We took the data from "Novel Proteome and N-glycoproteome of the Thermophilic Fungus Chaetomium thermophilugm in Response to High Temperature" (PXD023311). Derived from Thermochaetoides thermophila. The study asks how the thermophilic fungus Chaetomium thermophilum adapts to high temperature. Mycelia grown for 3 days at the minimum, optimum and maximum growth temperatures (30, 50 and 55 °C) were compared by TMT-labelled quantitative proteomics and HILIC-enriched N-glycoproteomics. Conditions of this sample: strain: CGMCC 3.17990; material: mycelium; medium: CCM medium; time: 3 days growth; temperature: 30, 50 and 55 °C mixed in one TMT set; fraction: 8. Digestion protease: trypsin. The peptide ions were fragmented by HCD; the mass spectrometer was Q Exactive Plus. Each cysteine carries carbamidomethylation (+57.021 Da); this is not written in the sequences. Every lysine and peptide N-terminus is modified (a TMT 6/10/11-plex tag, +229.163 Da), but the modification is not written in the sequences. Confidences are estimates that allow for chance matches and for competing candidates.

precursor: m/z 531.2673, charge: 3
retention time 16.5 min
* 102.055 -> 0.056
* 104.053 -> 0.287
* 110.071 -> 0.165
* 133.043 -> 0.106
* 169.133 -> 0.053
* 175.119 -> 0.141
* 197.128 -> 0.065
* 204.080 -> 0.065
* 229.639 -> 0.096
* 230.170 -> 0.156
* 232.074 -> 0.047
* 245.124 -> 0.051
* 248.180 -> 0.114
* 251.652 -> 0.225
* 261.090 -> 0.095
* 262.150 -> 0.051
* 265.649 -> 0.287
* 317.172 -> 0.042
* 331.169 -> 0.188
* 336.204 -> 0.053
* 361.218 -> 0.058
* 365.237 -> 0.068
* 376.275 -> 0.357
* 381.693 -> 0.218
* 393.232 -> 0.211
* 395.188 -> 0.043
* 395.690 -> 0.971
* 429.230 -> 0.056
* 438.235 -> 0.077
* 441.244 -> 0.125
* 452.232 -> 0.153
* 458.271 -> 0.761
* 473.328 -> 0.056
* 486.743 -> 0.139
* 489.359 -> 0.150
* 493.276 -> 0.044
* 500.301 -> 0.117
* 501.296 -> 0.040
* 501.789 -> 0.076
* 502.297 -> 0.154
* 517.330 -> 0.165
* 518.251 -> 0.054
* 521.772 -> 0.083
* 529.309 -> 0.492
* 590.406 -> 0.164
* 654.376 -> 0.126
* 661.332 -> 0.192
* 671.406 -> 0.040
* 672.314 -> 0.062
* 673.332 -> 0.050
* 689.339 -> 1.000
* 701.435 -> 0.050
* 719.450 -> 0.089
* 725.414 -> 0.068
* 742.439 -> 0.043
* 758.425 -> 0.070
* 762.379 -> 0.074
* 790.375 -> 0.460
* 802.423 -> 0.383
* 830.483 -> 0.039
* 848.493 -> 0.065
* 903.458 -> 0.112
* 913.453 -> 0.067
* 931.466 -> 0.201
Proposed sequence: YHMEICAPVSR
Probability correct: 99%
PTMs: only the fixed ones
Chemical formula: C66[13C]4H111N18[15N]O19S2
Theoretical neutral mass: 1590.7850 Da
Error: -3.1 ppm
Cleavages seen: 10 of 10
Source protein: NADPH--cytochrome P450 reductase (cprA, G0S5R5)
Protein positions: 482-492
Species: Chaetomium thermophilum
Measured neutral mass: 1590.780 Da
Order not fixed by the main ion series: none
Fragment ions: imm E 102.055; imm M 104.053; imm H 110.071; imm C(cam) 133.043; internal-PV-CO 169.133; y1 175.119; internal-PV 197.128; internal-CA-CO 204.080; y4++ 229.639; whole tag 230.170; internal-CA 232.074; y2-NH3 245.124; internal-ME 261.090; y2 262.150; b2++ 265.649; b3++ 331.169; y3 361.218; a1 365.237; b1 393.232; b4++ 395.690; y4-NH3 441.244; b5++ 452.232; y4 458.271; a2 502.297; y5 529.309; b3 661.332; y6-NH3 672.314; y6 689.339; a4 762.379; b4 790.375; y7 802.423; b5 903.458; y8-H2O 913.453; y8 931.466